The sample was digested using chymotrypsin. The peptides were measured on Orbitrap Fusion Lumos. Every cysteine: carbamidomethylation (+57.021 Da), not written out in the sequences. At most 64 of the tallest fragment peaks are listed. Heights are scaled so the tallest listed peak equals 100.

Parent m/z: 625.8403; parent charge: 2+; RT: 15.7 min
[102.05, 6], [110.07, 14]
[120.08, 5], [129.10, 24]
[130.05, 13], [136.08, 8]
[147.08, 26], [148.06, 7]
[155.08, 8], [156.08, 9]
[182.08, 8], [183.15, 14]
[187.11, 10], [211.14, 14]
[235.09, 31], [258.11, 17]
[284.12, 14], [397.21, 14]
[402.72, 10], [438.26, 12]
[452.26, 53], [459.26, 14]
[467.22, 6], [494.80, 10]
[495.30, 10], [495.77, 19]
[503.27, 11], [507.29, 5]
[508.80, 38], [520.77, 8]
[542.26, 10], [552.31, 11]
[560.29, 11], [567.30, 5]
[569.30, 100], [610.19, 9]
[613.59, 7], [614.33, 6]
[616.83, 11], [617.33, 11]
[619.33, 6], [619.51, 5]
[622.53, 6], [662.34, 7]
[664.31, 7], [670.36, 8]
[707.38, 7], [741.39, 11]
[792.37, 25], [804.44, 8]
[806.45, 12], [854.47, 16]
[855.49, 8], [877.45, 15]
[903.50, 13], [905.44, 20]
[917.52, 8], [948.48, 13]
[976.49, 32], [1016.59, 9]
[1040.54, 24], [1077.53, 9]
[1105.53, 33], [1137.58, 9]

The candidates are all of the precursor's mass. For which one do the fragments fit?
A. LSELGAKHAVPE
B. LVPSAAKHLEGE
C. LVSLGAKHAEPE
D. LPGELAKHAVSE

Candidate D.

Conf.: confident, 99%
Peaks accounted for:
569.30: y11^2
508.80: b10^2
235.09: y2
1040.54: y10
854.47: y8
459.26: b9^2
110.07: immonium H
211.14: b2
284.12: internal PGE
397.21: b4
183.15: a2
130.05: y1-18
560.29: y11-18^2
617.33: parent-17^2
552.31: b11^2
741.39: y7
616.83: parent-18^2
542.26: y5
187.11: internal VS
1016.59: b10
1137.58: y11
155.08: internal PG
917.52: b9
520.77: y10^2
670.36: y6
148.06: y1
102.05: immonium E